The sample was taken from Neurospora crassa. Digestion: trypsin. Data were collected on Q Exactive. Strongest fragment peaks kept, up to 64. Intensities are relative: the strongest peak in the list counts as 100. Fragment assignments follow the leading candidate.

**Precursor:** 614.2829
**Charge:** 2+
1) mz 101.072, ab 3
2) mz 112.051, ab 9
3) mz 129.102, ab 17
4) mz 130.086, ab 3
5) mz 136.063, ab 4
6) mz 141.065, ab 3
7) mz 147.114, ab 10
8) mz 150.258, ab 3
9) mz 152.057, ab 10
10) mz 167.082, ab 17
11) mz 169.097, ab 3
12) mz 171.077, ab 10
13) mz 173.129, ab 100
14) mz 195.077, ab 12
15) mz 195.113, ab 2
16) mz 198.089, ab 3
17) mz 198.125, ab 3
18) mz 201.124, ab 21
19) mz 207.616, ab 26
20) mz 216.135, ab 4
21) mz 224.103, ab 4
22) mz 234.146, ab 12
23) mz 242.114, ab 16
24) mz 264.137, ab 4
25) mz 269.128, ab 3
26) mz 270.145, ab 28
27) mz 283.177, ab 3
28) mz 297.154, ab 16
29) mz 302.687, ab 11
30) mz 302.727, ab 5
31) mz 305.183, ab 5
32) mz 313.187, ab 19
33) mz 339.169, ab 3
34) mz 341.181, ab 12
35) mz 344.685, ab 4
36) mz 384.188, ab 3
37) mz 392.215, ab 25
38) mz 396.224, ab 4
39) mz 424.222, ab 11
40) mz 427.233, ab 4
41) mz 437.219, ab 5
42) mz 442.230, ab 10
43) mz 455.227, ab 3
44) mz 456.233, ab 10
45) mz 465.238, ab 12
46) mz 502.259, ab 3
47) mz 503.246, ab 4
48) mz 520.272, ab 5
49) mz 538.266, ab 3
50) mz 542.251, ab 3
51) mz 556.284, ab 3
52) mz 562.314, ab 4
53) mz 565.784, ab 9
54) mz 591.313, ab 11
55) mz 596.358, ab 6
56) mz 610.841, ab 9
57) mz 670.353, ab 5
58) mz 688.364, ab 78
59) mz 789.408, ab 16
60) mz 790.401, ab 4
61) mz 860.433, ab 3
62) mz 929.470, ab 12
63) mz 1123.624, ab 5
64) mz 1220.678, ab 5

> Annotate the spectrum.
147.114 y1 +K; 234.146 y2 +S; 305.183 y3 +A; 392.215 y4 +S; 520.272 y5 +Q; 591.313 y6 +A; 688.364 y7 +P; 344.685 y7++; 789.408 y8 +T; 201.124 b2 +SL; 129.102 y1-H2O; 130.086 y1-NH3; 216.135 y2-H2O; 502.259 y5-H2O; 503.246 y5-NH3; 670.353 y7-H2O; 929.470 y10-H3PO4; 465.238 y10-H3PO4++; 270.145 b3-H3PO4; 341.181 b4-H3PO4; 442.230 b5-H3PO4; 173.129 a2; 169.097 internal PA; 297.154 internal PAQ; 384.188 internal PAQS; 455.227 internal PAQSA; 101.072 Imm-Q

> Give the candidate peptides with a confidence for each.
SLS(ph)ATPAQSASK, very strong

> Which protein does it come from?
Chromo domain-containing protein (NCU08362, V5IQU3), residues 76 to 87.

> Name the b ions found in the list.
b2.

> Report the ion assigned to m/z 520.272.
m/z 520.272 is labelled y5, which refers to the last 5 residues (QSASK), charge 1+.